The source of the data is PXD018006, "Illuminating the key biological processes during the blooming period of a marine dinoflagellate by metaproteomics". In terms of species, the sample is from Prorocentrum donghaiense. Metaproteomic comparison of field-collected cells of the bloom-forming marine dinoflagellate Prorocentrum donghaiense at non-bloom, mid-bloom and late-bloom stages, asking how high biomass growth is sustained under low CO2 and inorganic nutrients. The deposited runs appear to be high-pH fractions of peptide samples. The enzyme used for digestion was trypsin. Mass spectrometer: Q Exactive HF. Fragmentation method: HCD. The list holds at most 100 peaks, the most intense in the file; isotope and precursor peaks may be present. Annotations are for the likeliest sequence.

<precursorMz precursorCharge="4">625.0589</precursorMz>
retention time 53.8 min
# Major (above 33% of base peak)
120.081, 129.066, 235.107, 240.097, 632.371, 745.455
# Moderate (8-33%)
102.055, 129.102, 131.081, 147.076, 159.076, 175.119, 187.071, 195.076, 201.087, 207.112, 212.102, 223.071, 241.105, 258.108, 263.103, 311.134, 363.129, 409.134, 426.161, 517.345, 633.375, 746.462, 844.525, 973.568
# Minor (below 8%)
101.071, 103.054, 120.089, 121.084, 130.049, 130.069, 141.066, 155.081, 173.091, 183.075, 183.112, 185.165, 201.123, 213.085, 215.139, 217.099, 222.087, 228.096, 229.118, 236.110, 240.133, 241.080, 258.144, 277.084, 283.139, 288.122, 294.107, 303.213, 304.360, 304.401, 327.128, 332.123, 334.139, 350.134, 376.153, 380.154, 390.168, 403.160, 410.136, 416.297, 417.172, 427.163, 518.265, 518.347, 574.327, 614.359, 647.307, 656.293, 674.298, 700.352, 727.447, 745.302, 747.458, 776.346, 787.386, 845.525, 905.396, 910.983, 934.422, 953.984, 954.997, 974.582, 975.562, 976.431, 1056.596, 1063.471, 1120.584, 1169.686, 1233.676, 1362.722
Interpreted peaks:
* 175.12 = y1
* 303.21 = y2
* 416.30 = y3
* 517.35 = y4
* 632.37 = y5
* 745.46 = y6
* 844.53 = y7
* 973.57 = y8
* 1120.58 = y9
* 1233.68 = y10
* 1362.72 = y11
* 953.98 = y16^2+
* 258.11 = b2
* 614.36 = y5-18
* 727.45 = y6-18
* 1056.60 = y9-64
* 1169.69 = y10-64
* 240.10 = b2-18
* 241.08 = b2-17
* 311.13 = b3-18
* 426.16 = b4-18
* 102.06 = a1
* 131.08 = internal-SA-28
* 141.07 = internal-SA-18
* 159.08 = internal-SA
* 173.09 = internal-AE-28
* 183.08 = internal-AE-18
* 187.07 = internal-AD
* 201.09 = internal-AE
* 201.12 = internal-EV-28
* 207.11 = internal-FS-28
* 215.14 = internal-TL
* 217.10 = internal-FS-18
* 229.12 = internal-EV
* 235.11 = internal-FS
* 240.13 = internal-EK-18
* 258.14 = internal-EK
* 263.10 = internal-DF
* 277.08 = internal-M[Oxidation]E
* 332.12 = internal-DFS-18
* 334.14 = internal-ADF
* 350.13 = internal-DFS
* 376.15 = internal-M[Oxidation]EV
* 390.17 = internal-ELM[Oxidation]
* 518.27 = internal-KELM[Oxidation]
* 101.07 = immonium Q
* 120.08 = immonium F
* 121.08 = immonium F M+1
* 236.11 = internal-FS M+1
* 427.16 = b4-18 M+1
* 518.35 = y4 M+1
* 633.38 = y5 M+1
* 746.46 = y6 M+1
* 845.53 = y7 M+1
Sequence: EQADFSAEEKELM[Oxidation]EVIDTLKR
Certainty: almost certain, 99%
PTMs: oxidation on M13
Formula: C106H173N27O40S
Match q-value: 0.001
Measured neutral mass: 2496.206 Da
Order not shown by the fragments: E1-Q2, A3-F5, S6-K10